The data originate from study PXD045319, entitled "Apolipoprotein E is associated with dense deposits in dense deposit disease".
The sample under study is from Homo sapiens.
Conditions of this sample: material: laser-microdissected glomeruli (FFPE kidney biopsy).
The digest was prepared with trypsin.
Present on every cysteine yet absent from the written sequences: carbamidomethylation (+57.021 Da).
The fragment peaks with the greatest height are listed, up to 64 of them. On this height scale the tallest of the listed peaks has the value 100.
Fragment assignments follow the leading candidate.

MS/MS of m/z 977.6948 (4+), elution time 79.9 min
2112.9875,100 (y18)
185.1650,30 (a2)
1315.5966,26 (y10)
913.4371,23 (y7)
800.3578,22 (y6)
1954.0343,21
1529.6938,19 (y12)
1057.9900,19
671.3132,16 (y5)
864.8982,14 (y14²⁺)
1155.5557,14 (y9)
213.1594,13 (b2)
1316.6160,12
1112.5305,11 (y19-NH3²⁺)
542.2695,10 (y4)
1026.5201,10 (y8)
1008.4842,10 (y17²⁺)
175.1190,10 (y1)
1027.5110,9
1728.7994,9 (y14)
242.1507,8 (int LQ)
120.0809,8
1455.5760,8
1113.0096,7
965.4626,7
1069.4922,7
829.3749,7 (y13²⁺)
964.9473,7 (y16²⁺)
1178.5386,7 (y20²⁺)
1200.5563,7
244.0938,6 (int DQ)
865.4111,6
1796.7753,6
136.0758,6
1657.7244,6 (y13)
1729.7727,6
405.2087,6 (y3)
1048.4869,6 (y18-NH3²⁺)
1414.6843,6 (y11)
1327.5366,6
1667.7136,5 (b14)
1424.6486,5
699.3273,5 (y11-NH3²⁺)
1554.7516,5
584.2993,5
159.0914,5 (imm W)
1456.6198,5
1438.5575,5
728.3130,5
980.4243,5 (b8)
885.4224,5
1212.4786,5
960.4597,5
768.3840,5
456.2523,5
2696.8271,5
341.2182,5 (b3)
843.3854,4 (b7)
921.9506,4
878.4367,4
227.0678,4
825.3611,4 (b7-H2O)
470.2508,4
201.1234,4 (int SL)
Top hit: VLQEDEEHWGSLEDQPSSLAQDVCELLEEHTER
Confidence in the match: almost certain
Modified residues: only the fixed ones; Formula: C164H251N45O64S; Bonds covered: 22 of 32; Protein match: Exocyst complex component 3-like protein 2 (EXOC3L2, Q2M3D2); Location: 433-465; Species: Homo sapiens; Stretches of unproven order: V1-L2, E4-E7, W9-E13, S18-L19, T31-E32